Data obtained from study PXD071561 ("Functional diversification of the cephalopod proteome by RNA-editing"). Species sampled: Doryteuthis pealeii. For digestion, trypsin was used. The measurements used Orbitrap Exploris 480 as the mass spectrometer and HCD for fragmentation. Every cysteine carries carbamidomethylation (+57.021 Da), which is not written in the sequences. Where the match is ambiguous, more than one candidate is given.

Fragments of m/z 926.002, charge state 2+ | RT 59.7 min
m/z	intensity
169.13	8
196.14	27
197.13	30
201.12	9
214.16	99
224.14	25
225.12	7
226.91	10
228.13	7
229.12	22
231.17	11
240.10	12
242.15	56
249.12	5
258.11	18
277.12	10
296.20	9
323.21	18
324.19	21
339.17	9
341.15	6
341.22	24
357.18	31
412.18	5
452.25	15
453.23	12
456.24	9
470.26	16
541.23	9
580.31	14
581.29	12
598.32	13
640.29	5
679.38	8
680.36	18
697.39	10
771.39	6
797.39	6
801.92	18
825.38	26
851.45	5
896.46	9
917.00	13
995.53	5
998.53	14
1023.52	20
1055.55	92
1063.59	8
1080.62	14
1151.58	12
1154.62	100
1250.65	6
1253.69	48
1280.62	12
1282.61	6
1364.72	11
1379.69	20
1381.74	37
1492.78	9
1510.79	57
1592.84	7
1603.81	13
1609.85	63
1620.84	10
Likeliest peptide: QIVEQVVGARPNEAEVL (99%)
Bond coverage: 9 of 16; Measured neutral mass: 1849.989 Da; Cleavage: one end was not made by the enzyme; Order taken from the database: Q1-I2, A9-R10, P11-E15, V16-L17
Labelled peaks: VE-CO internal (201.12), a2 (214.16), b2-H2O (224.14), b2-NH3 (225.12), QV internal (228.13), VE internal (229.12), y2 (231.17), EQ-H2O internal (240.10), b2 (242.15), EQ internal (258.11), b3-H2O (323.21), b3-NH3 (324.19), VEQ-H2O internal (339.17), PNE internal (341.15), b3 (341.22), VEQ internal (357.18), PNEA internal (412.18), b4-H2O (452.25), b4-NH3 (453.23), VEQV internal (456.24), b4 (470.26), PNEAE internal (541.23), b5-H2O (580.31), b5-NH3 (581.29), b5 (598.32), PNEAEV internal (640.29), b6-H2O (679.38), b6-NH3 (680.36), b6 (697.39), y7 (771.39), b15-H2O^2 (801.92), b16-H2O^2 (851.45), precursor-H2O^2 (917.00), y9 (998.53), y10 (1055.55), b10-NH3 (1063.59), b10 (1080.62), y11 (1154.62), y12 (1253.69), y13-NH3 (1364.72), y13 (1381.74), y14-H2O (1492.78), y14 (1510.79), y15-NH3 (1592.84), b15-NH3 (1603.81), y15 (1609.85), b15 (1620.84)